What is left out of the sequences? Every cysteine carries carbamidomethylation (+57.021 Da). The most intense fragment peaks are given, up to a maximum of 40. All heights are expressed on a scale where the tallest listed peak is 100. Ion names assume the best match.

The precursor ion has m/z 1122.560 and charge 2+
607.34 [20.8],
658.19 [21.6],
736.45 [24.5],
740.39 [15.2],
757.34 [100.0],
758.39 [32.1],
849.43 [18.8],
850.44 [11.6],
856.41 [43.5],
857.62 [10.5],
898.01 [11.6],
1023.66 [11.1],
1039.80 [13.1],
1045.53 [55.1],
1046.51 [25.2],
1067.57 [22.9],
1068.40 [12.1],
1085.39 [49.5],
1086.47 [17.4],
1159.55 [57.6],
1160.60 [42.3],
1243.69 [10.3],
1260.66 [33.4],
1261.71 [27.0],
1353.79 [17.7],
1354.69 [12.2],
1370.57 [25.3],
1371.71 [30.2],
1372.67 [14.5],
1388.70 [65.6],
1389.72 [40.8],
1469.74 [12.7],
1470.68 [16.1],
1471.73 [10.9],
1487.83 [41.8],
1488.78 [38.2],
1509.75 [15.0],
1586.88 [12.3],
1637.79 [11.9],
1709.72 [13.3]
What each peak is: y6 at 607.34 | b6 at 658.19 | y7 at 736.45 | b7-NH3 at 740.39 | b7 at 757.34 | b7 isotope at 758.39 | y8 at 849.43 | y8 isotope at 850.44 | b8 at 856.41 | y10 at 1045.53 | y10 isotope at 1046.51 | b10-H2O at 1067.57 | b10-H2O isotope at 1068.40 | b10 at 1085.39 | b10 isotope at 1086.47 | y11 at 1159.55 | y11 isotope at 1160.60 | y12-NH3 at 1243.69 | y12 at 1260.66 | y12 isotope at 1261.71 | y13-NH3 at 1371.71 | y13-NH3 isotope at 1372.67 | y13 at 1388.70 | y13 isotope at 1389.72 | y14-H2O at 1469.74 | y14-NH3 at 1470.68 | y14-NH3 isotope at 1471.73 | y14 at 1487.83 | y14 isotope at 1488.78 | y15 at 1586.88 | b15 at 1637.79
Proposed peptide: (+27.99)-GSLEDQVVQTNPVLEAFGNAK, 0.70; alternatively anything else, 0.30
Neutral mass: 2243.105 Da

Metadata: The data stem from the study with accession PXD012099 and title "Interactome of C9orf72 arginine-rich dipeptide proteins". Organism: Drosophila melanogaster. The study identifies in vivo interaction partners of the toxic C9orf72 arginine-rich dipeptide repeat proteins (polyGR, polyPR) in adult Drosophila neurons. Tagged dipeptide proteins were expressed in adult neurons and purified by tandem affinity purification for LC-MS/MS, with polyGA as negative control and three independent replicates. Sample conditions: material: brain (adult neurons); genotype: elavGS-driven polyPR (90-100 repeats) with GSTAP tag; treatment: bait: polyPR; extract: tandem affinity purification (GSTAP). Digestion protease: trypsin. How were the spectra acquired? On LTQ Orbitrap Velos, using CID. Low-resolution MS/MS; allow 0.5 m/z on fragment masses.